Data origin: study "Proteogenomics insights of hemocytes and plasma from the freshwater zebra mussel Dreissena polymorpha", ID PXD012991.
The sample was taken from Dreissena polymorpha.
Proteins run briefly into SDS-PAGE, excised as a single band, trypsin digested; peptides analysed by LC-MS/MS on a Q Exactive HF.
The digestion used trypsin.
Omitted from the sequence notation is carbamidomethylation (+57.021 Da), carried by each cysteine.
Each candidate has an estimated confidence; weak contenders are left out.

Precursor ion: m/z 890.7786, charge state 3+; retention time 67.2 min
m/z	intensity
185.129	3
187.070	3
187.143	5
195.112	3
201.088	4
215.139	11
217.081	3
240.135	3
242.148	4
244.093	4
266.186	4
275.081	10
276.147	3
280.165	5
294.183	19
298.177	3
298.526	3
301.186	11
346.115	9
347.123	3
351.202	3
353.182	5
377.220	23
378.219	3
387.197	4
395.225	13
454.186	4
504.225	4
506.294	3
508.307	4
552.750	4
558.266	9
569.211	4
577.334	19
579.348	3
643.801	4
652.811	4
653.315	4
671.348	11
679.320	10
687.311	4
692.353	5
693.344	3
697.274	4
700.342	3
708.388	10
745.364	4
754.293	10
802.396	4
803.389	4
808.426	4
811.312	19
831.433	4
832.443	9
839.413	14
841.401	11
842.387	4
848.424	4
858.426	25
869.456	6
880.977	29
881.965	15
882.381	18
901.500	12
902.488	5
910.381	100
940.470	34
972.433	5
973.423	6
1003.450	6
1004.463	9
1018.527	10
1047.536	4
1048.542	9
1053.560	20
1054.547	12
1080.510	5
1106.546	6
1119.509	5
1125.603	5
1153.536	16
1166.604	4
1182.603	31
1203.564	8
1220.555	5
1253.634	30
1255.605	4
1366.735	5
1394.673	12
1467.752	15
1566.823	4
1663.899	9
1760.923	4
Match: GVHCN(deam)GAGGVPPVTLAEITFDAGSSKK [high]
Modifications: deamidation on N5; Chemical formula: C115H184N32O39S; Monoisotopic mass: 2669.3119 Da; Precursor error: +0.8 ppm; Protein match: Thaumatin-like protein (DPMN_098697, A0A9D4LCL7); Residues: 82-108; Taxon: Dreissena polymorpha; Residues the ladder does not order: G1-C4, G6-A7, G23-K27
Assigned peaks:
- internal LA, 185.129
- internal DA, 187.070
- internal TL-CO, 187.143
- internal PP, 195.112
- internal AE, 201.088
- internal TL, 215.139
- internal N(deam)GA, 244.093
- b3-H2O, 276.147
- y6-H2O^2, 280.165
- internal VPP, 294.183
- internal PVT, 298.177
- internal GVPP, 351.202
- internal PPVT, 395.225
- b4, 454.186
- b11^2, 504.225
- y5, 506.294
- b12^2, 552.750
- b5, 569.211
- y6, 577.334
- internal PPVTLA, 579.348
- b14-H2O^2, 643.801
- b14^2, 652.811
- b14^2+i, 653.315
- y7, 692.353
- b7, 697.274
- b15-H2O^2, 700.342
- b8, 754.293
- b9, 811.312
- y16^2, 832.443
- y8, 839.413
- y17^2, 880.977
- a10, 882.381
- b10, 910.381
- y9, 940.470
- y10, 1053.560
- y11, 1182.603
- b13, 1203.564
- y12, 1253.634
- y13, 1366.735
- y14, 1467.752
- y15, 1566.823
- y16, 1663.899
- y17, 1760.923